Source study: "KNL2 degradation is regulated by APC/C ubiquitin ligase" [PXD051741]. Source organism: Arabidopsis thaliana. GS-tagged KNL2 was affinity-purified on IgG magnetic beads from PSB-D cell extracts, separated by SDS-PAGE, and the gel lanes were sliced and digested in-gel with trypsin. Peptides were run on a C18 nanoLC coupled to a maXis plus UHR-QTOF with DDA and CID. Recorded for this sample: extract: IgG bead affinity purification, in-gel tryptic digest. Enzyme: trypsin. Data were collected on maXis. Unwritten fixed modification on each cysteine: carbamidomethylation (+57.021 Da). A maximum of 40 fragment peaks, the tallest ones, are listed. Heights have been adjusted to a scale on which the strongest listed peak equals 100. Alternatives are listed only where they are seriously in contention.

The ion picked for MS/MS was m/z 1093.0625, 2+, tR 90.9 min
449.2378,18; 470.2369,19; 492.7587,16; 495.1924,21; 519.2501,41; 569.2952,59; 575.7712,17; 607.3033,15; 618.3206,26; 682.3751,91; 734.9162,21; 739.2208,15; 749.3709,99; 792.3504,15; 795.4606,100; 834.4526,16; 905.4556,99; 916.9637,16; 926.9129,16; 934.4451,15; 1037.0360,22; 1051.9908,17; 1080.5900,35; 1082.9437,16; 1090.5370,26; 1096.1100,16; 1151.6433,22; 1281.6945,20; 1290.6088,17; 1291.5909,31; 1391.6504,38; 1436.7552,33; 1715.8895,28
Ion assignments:
519.2501	y4
618.3206	y5
749.3709	y6
905.4556	y8
1291.5909	y12
1715.8895	y16
569.2952	b6
682.3751	b7
795.4606	b8
1080.5900	b11
1151.6433	b12
1436.7552	b15
Proposed peptide: (+42.01)-LADGAVLIVDAAEGVMVNTER - 0.90
Mods: acetylation on the N-terminus
Chemical formula: C93H157N25O33S
Theoretical neutral mass: 2184.1096 Da
Precursor mass error: +0.4 ppm
Matched intensity: 63%
Observed mass: 2184.110 Da
Order not fixed by the main ion series: L1-A5, D10-A11, G14-V15, N18-R21